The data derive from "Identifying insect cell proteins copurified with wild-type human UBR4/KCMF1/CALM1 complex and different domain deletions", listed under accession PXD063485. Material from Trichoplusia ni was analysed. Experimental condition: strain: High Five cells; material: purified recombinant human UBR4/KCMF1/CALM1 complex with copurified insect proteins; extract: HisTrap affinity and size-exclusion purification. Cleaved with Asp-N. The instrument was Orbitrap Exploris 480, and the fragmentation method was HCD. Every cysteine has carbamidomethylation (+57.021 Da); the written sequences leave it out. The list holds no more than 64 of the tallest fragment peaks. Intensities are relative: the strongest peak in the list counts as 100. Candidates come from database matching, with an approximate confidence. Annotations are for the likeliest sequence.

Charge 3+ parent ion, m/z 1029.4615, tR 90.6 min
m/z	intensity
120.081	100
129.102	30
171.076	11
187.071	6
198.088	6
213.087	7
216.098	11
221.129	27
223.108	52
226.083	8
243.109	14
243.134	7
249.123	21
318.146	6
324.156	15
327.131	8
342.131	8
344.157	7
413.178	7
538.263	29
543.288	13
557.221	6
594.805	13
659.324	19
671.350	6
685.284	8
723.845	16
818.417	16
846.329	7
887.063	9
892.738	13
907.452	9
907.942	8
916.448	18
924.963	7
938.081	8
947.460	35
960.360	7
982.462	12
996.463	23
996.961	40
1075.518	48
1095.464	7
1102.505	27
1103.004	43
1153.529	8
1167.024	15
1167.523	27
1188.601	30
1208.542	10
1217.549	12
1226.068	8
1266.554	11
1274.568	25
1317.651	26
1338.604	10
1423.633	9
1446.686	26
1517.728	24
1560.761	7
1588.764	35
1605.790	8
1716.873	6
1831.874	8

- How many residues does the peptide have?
  Residues: 27.

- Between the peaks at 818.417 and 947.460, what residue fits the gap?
  Peak-to-peak difference 129.043; matches glutamate (E), residue mass 129.043.

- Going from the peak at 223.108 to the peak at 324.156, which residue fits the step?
  The peaks are 101.048 apart, matching threonine (T) with residue mass 101.048.

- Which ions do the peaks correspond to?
  - 223.108: y2
- 324.156: y3
- 1095.464: y10
- 187.071: b2
- 543.288: b5
- 671.350: b6
- 818.417: b7
- 947.460: b8
- 1075.518: b9
- 538.263: b9(2+)
- 1188.601: b10
- 594.805: b10(2+)
- 1317.651: b11
- 659.324: b11(2+)
- 1446.686: b12
- 723.845: b12(2+)
- 1517.728: b13
- 1588.764: b14
- 1716.873: b15
- 1831.874: b16
- 916.448: b16(2+)
- 996.463: b17(2+)
- 1102.505: b19(2+)
- 1167.024: b20(2+)
- 1217.549: b21(2+)
- 1274.568: b22(2+)
- 1338.604: b23(2+)
- 907.942: b16-NH3(2+)
- 1208.542: b21-H2O(2+)
- 1423.633: b25-H2O(2+)
- 1560.761: a14
- 198.088: int TN-H2O
- 213.087: int PD
- 216.098: int TN
- 221.129: int TF-CO
- 243.109: int NQ
- 243.134: int LE
- 249.123: int TF
- 342.131: int PDE
- 344.157: int TNQ
- 557.221: int PDETN
- 685.284: int PDETNQ
- 120.081: imm(F)
- 996.961: b17(2+)+i
- 1103.004: b19(2+)+i
- 1167.523: b20(2+)+i

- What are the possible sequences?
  {"DASLRQFEQLEEAAKDCPDETNQSTFG": "99%"}